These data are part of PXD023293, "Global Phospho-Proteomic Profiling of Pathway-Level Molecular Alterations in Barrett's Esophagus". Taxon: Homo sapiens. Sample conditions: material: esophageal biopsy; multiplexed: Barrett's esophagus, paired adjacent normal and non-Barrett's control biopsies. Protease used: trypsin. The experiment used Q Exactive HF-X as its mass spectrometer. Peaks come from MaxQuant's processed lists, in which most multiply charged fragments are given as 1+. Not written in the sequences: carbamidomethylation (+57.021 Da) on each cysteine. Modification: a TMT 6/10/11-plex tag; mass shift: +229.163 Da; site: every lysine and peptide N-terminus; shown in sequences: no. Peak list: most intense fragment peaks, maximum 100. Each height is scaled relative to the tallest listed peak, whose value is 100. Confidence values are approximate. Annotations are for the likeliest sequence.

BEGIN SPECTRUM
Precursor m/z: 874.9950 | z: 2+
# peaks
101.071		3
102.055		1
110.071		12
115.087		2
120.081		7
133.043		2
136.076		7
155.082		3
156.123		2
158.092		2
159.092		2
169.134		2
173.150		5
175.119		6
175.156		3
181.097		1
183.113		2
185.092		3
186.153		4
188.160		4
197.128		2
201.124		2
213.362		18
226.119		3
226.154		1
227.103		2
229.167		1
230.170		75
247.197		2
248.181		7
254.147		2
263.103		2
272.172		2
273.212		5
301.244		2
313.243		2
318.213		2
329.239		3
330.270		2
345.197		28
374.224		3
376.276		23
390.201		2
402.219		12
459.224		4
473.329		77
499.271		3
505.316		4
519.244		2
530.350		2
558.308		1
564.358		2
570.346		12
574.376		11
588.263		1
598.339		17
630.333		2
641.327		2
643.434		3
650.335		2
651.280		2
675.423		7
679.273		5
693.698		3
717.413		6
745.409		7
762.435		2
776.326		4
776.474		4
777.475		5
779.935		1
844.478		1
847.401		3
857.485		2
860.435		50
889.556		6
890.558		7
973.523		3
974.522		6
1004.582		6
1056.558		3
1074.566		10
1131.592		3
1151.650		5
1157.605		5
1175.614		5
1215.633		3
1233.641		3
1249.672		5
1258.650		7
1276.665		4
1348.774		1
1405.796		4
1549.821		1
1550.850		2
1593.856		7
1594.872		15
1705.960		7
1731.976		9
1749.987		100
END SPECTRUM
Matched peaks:
* 473.329 = y2
* 230.170 = intact tag
* 860.435 = b6
* 345.197 = b1
* 376.276 = y1
* 598.339 = b4
* 402.219 = b2
* 570.346 = a4
* 574.376 = y3
* 1074.566 = b8
* 745.409 = b5
* 120.081 = imm(F)
* 675.423 = y4
* 1258.650 = b10-H2O
* 889.556 = y6
* 1004.582 = y7
* 717.413 = a5
* 1175.614 = b9
* 1157.605 = b9-H2O
* 1151.650 = y8
* 1276.665 = b10
* 459.224 = int. PVFD
* 776.474 = y5
* 1056.558 = b8-H2O
* 973.523 = b7
* 499.271 = b3
* 155.082 = int. GP
* 374.224 = a2
* 169.134 = int. PV-CO
* 263.103 = int. FD
* 197.128 = int. PV
Possible peptides: {"DGPVFDLTTTPK": "99%"}
Modified residues: only the fixed ones
Monoisotopic mass: 1747.9762 Da
Bonds covered: 11 of 11
Source protein: Dihydropyrimidinase-related protein 3 (DPYSL3, Q14195)
Residues: 500-511
Taxon: Homo sapiens
Neutral mass: 1747.975 Da
Peptide ends: one end was not made by the enzyme
Stretches of unproven order: none